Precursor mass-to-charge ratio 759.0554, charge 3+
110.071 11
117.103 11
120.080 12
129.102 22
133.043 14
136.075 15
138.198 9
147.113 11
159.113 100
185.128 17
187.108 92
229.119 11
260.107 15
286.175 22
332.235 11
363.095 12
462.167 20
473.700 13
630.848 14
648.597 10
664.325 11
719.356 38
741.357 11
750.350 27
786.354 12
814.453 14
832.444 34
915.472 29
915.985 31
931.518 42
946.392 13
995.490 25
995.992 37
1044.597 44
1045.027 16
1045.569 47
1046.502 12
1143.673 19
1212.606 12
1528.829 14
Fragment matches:
- y1+, 147.113
- y2+, 332.235
- y5+, 719.356
- y6+, 832.444
- y7+, 931.518
- y8+, 1044.597
- y9+, 1143.673
- y12+, 1528.829
- y13++, 814.453
- y15++, 915.472
- y16++, 995.490
- y17++, 1045.027
- b2+, 187.108
- b3+, 286.175
- y1-H2O+, 129.102
- a2+, 159.113
- internal VE, 229.119
- internal VC[Carbamidomethyl], 260.107
- internal C[Carbamidomethyl]SD, 363.095
- internal VC[Carbamidomethyl]SD, 462.167
- immonium C(cam), 133.043
- y16++ isotope, 995.992
Shortlist:
* SVVC[Carbamidomethyl]SDVEQQVIVIEEEK[Carbamidomethyl]K	0.55
* SVVC[Carbamidomethyl]SDVEQQVIVIE[Carbamidomethyl]EEKK	0.10
* SVVC[Carbamidomethyl]SDVEQQVIVIEE[Carbamidomethyl]EKK	0.10
* SVVC[Carbamidomethyl]SDVEQQVIVIEEE[Carbamidomethyl]KK	0.10
The peaks do not settle the modification site.
Species: Homo sapiens

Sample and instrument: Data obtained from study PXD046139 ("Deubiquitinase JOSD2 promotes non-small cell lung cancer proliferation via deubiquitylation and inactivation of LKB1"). Derived from Homo sapiens. Sample details: material: cell lysate affinity pull-down. Digest: trypsin. Fragmentation was carried out by HCD, with Q Exactive Plus as the instrument.